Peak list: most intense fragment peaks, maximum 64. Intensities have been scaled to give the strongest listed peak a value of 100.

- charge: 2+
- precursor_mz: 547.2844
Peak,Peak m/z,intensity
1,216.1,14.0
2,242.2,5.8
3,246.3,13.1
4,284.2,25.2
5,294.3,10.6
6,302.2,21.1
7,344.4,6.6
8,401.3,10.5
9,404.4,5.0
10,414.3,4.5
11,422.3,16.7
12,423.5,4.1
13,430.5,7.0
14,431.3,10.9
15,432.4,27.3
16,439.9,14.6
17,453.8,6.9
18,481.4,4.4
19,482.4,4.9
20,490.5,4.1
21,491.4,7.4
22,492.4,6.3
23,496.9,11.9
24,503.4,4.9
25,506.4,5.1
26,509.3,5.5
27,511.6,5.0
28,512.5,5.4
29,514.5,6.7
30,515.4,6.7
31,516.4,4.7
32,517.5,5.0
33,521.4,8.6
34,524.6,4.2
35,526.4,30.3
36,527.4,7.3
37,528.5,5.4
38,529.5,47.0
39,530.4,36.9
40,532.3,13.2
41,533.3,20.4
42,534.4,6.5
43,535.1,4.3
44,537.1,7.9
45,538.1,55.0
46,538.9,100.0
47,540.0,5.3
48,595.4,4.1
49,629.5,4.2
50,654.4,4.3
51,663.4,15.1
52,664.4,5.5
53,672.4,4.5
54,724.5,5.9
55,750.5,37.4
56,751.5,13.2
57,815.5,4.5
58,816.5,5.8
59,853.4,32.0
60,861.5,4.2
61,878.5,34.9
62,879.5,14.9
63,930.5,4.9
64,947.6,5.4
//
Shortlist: {"TNQSIQQFK": "99%"}
Mods: none
Chemical formula: C47H76N14O16
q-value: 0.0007
Precursor neutral mass: 1092.554 Da
Matched peaks: 216.1 is b2 | 294.3 is y2 | 414.3 is b4-NH3 | 422.3 is y3 | 423.5 is y3 isotope | 431.3 is b4 | 439.9 is y7 2+ | 496.9 is y8 2+ | 526.4 is b5-H2O | 533.3 is y4-NH3 | 534.4 is y4-NH3 isotope | 538.1 is parent-H2O 2+ | 654.4 is b6-H2O | 663.4 is y5 | 664.4 is y5 isotope | 672.4 is b6 | 750.5 is y6 | 751.5 is y6 isotope | 861.5 is y7-NH3 | 878.5 is y7 | 879.5 is y7 isotope | 930.5 is b8-NH3 | 947.6 is b8

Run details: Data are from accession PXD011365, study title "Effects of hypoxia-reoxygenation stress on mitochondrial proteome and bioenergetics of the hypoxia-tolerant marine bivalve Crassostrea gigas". The origin of the sample is Magallana gigas. Sample conditions: material: gill mitochondria; extract: phosphoprotein-enriched mitochondrial proteins. The proteins underwent trypsin digestion. Fragment m/z values are accurate only to about 0.5.